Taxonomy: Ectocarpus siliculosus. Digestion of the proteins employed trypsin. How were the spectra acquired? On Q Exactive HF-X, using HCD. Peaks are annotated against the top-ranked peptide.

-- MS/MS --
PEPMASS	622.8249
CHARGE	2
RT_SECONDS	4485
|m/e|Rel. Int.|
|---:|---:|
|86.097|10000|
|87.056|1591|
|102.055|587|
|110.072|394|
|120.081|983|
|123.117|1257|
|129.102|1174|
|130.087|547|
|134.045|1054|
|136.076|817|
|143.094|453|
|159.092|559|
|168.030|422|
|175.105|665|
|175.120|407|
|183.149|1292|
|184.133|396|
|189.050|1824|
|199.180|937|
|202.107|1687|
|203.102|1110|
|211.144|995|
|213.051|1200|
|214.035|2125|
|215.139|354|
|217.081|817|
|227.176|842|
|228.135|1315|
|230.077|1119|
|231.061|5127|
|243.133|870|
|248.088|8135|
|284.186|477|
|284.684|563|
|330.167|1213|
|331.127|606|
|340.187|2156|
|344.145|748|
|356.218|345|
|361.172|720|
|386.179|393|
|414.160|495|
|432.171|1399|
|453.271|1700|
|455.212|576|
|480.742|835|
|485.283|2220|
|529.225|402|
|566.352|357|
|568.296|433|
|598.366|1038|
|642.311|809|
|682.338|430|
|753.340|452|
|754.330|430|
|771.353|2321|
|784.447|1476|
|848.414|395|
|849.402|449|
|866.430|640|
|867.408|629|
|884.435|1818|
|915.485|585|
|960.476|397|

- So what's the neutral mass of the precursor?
  First m/z − 1.00728, then × 2: 1243.635 Da.

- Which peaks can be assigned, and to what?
  175.12 -> y1 +R | 485.28 -> y4 +PVN | 598.37 -> y5 +I | 784.45 -> y6 +W | 915.49 -> y7 +M | 217.08 -> b2 +TD | 330.17 -> b3 +L | 86.10 -> L/I immonium | 87.06 -> N immonium | 159.09 -> W immonium

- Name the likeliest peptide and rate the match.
  TDLMWIPVNR
Conf.: 99%
Other contenders: none

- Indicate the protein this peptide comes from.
  Phosphoglycerate mutase (Esi_0006_0075, D8LQF3), residues 144 to 153.

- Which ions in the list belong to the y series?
  y1, y4, y5, y6 and y7.